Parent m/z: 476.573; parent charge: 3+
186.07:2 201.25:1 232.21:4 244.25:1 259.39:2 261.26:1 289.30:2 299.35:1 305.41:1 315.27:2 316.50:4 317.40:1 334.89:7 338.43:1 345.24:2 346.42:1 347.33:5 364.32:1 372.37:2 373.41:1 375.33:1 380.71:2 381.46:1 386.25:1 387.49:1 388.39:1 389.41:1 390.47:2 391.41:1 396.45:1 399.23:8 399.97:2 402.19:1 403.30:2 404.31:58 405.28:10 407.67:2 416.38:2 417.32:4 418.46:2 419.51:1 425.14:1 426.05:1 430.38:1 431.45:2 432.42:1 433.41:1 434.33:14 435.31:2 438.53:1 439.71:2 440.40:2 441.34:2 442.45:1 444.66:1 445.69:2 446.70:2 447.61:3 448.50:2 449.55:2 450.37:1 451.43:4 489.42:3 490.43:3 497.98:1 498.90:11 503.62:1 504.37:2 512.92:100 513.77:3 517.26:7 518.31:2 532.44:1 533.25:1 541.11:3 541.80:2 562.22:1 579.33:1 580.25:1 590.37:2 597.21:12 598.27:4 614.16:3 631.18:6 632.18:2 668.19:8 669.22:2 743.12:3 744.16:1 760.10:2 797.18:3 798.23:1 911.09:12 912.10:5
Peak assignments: 232.21 = y2, 347.33 = y3, 399.23 = b4++, 404.31 = y4, 405.28 = y4 M+1, 416.38 = y8++, 434.33 = b1, 435.31 = b1 M+1, 512.92 = b6++, 517.26 = y5, 518.31 = y5 M+1, 597.21 = b2, 598.27 = b2 M+1, 631.18 = y6, 632.18 = y6 M+1, 668.19 = b3, 669.22 = b3 M+1
Interpretation: [iTRAQ8plex]-EYAENIGDGR
Probability: 0.99
Matched intensity: 60%; Bond coverage: 8 of 9; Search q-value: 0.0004; Neutral mass: 1426.697 Da; Order taken from the database: G9-R10

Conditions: The sample is from Rattus rattus. Sample conditions: material: INS-1E insulinoma cells; strain: INS-1E. Digestion protease: trypsin. Tandem mass spectra were obtained on LTQ Orbitrap Velos by means of CID fragmentation. Fragment masses are of low resolution, good to about 0.5 m/z.